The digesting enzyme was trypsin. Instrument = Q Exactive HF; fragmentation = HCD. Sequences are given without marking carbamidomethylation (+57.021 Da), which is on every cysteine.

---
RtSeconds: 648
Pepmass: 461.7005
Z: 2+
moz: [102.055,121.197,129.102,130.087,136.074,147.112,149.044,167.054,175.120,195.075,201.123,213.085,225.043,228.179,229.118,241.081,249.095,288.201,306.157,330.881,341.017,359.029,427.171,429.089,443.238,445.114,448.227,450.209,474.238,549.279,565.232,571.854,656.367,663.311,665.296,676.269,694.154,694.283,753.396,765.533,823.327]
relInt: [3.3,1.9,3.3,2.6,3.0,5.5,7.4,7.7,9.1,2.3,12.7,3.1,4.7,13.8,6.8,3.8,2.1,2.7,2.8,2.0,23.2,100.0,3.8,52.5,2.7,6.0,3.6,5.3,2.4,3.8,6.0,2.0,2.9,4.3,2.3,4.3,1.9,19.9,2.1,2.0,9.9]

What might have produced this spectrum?
#1 VEEDGSMR, probability 99%

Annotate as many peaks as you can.
ion	m/z
imm E	102.055
y1	175.120
a2	201.123
b2	229.118
y2	306.157
y4	450.209
y5	565.232
y6-H2O	676.269
y6	694.283
y7	823.327

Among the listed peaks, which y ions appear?
y1, y2, y4, y5, y6 and y7.

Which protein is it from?
Lipocalin/cytosolic fatty-acid binding domain-containing protein (LOC100053653, A0A5F5PJ61), residues 50 to 57.